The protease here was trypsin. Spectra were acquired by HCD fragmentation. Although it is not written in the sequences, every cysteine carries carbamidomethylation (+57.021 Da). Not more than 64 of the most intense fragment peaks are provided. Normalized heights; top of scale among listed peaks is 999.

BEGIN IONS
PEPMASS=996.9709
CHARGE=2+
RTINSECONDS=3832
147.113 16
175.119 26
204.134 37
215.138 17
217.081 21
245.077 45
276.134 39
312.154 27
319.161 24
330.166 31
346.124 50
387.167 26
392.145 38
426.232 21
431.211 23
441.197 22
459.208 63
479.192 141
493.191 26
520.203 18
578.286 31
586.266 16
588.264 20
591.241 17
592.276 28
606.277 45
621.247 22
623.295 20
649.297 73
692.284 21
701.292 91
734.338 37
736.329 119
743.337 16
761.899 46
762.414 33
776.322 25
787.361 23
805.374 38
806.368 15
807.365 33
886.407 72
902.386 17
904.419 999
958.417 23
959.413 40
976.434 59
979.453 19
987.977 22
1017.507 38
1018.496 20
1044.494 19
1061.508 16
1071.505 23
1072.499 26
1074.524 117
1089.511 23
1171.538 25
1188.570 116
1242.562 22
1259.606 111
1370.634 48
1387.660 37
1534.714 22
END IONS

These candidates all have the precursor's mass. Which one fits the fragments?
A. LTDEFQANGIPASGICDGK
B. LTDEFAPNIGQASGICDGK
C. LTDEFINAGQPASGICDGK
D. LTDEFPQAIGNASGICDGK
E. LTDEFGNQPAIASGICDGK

Answer: A (LTDEFQANGIPASGICDGK). Matched b and y ions stand at 22 for A, 14 for B, 16 for C, 14 for D and 14 for E.

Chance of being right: 0.99
Annotated peaks: 147.11 y1 | 204.13 y2 | 215.14 b2 | 217.08 internal TD | 245.08 internal DE | 276.13 internal FQ | 312.15 b3-H2O | 319.16 y3 | 330.17 b3 | 346.12 internal TDE | 392.15 internal DEF | 426.23 internal PASGI | 431.21 a4 | 441.20 b4-H2O | 459.21 b4 | 479.19 y4 | 493.19 internal TDEF | 520.20 internal DEFQ | 578.29 a5 | 586.27 internal PASGIC | 588.26 b5-H2O | 592.28 y5 | 606.28 b5 | 649.30 y6 | 734.34 b6 | 736.33 y7 | 787.36 b7-H2O | 805.37 b7 | 807.37 y8 | 886.41 y9-H2O | 902.39 b8-NH3 | 904.42 y9 | 958.42 b9-H2O | 959.41 b9-NH3 | 976.43 b9 | 1017.51 y10 | 1071.51 b10-H2O | 1072.50 b10-NH3 | 1074.52 y11 | 1089.51 b10 | 1171.54 y12-NH3 | 1188.57 y12 | 1259.61 y13 | 1370.63 y14-NH3 | 1387.66 y14